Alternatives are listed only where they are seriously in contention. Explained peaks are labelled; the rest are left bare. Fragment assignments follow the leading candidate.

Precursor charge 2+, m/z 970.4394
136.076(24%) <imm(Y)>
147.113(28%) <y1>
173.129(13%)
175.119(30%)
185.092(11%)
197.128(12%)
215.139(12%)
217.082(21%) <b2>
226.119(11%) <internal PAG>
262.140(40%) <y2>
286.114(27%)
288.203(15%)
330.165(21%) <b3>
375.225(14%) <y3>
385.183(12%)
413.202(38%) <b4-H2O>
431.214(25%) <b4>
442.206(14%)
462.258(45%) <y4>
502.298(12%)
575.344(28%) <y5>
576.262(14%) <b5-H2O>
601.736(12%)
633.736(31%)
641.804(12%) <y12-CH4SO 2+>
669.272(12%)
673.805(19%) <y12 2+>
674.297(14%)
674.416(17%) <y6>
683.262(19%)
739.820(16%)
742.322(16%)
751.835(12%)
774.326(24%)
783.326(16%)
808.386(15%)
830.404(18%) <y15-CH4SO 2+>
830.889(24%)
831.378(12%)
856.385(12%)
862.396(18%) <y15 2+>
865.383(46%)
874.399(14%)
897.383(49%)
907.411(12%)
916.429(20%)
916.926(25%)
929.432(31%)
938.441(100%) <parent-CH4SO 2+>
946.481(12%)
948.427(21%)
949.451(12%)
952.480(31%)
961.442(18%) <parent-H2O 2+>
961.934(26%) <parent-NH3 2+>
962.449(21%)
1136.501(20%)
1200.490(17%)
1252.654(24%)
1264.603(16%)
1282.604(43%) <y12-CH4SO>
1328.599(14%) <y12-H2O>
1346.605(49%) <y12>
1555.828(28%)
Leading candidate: TDITYPAGFM[Oxidation]DVISIDK with a calcium ion in place of two protons (+37.947 Da); the site is not settled
Reliability: 90%
Could also be: nothing close

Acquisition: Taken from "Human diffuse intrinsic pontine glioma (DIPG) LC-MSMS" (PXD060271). The sample material stems from Homo sapiens. The sample: material: cells; extract: anti-Flag immunoprecipitation. Protease for the digest: trypsin. Acquisition details: instrument Q Exactive HF, fragmentation HCD.